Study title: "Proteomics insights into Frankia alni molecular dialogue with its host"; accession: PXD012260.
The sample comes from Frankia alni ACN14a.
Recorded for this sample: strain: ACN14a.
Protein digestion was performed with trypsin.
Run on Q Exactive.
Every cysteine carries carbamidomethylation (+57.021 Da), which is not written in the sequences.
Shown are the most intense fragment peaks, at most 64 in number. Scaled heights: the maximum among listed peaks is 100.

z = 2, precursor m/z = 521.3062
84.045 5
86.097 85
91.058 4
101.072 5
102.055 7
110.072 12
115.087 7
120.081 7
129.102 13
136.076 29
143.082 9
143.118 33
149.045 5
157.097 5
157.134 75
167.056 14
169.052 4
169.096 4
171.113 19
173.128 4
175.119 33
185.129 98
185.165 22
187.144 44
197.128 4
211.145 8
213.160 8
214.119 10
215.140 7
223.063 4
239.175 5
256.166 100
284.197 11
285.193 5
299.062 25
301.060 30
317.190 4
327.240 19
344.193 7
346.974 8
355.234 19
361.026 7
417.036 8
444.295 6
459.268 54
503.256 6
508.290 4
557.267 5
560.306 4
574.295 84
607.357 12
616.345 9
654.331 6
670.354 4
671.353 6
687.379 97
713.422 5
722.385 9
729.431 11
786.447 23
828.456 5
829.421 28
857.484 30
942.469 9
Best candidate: ALAVLDGGAVR
Posterior probability: 99%
PTMs: none
Precursor mass error: +0.0 ppm
Matched intensity: 66%
Bonds covered: 6 of 10
Organism: Frankia alni
Precursor neutral mass: 1040.598 Da
Order not fixed by the main ion series: A1-L2, G7-V10
Peak annotations: imm L/I at 86.097, int AV-CO at 143.118, a2 at 157.134, int AV at 171.113, y1 at 175.119, b2 at 185.129, int VL-CO at 185.165, int VL at 213.160, b3 at 256.166, int LAV at 284.197, a4 at 327.240, y7++ at 344.193, b4 at 355.234, y5 at 459.268, y6-NH3 at 557.267, y6 at 574.295, y7-NH3 at 670.354, y7 at 687.379, y8 at 786.447, y9 at 857.484
Apparently also in the isolation window: VGYDYGVIR [z=2] - b2 at 157.097, y4 at 444.295, y5 at 607.357, y6 at 722.385, y8 at 942.469